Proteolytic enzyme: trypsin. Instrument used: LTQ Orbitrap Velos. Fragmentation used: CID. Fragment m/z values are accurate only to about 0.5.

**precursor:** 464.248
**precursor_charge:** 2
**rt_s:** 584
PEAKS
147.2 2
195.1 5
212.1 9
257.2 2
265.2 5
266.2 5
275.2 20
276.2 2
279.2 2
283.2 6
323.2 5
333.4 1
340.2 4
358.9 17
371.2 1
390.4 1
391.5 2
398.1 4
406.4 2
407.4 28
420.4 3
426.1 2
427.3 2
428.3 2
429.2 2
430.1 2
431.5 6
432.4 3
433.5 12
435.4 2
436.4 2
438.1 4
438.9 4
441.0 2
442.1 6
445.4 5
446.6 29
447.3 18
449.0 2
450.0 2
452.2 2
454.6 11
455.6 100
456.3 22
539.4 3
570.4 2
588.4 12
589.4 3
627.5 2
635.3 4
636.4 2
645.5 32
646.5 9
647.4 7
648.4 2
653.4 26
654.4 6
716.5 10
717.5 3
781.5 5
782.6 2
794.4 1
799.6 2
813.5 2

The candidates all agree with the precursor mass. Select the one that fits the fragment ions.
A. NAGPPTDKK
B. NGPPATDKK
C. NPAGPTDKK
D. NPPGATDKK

C, namely NPAGPTDKK. Matched b and y ions: 11 for A, 8 for B, 16 for C and 11 for D.

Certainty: 0.99
Annotated peaks: 147.2 y1, 275.2 y2, 588.4 y5, 645.5 y6, 716.5 y7, 358.9 y7++, 407.4 y8++, 212.1 b2, 283.2 b3, 340.2 b4, 653.4 b7, 781.5 b8, 257.2 y2-H2O, 627.5 y6-H2O, 195.1 b2-NH3, 265.2 b3-H2O, 266.2 b3-NH3, 635.3 b7-H2O, 455.6 precursor-H2O++, 589.4 y5 13C, 646.5 y6 13C, 654.4 b7 13C, 717.5 y7 13C, 782.6 b8 13C